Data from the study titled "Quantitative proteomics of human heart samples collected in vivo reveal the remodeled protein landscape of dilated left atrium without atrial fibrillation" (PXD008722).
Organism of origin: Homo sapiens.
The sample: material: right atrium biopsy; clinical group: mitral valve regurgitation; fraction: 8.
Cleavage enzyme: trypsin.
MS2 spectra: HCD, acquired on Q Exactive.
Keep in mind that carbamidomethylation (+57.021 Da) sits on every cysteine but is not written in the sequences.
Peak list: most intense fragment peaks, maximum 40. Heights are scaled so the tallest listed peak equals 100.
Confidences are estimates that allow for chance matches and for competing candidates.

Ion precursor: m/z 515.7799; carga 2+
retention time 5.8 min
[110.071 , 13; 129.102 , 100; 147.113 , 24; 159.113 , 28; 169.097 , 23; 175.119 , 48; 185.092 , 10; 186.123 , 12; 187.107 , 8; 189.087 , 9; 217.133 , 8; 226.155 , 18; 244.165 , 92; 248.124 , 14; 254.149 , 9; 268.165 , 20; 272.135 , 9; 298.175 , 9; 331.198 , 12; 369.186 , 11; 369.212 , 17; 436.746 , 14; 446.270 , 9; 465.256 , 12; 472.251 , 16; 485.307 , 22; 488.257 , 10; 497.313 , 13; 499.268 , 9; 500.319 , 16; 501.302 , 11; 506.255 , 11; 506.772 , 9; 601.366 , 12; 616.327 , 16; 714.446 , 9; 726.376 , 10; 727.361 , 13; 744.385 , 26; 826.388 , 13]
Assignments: [(129.10, "y1-H2O"), (147.11, "y1"), (226.16, "y2-H2O"), (244.17, "y2"), (298.18, "internal LSP"), (331.20, "y3"), (436.75, "y8(2+)"), (465.26, "y9(2+)"), (501.30, "y5"), (506.77, "precursor-H2O(2+)"), (616.33, "y6"), (726.38, "y7-H2O"), (727.36, "y7-NH3"), (744.39, "y7")]
Leading candidate: TGKQDGLSPK [99%]
Calculated mass: 1029.5455 Da | Precursor error: -0.2 ppm | Explained intensity: 49% | Backbone bonds with an ion: 8 of 9 | Measured neutral mass: 1029.545 Da | Residues the ladder does not order: G6-L7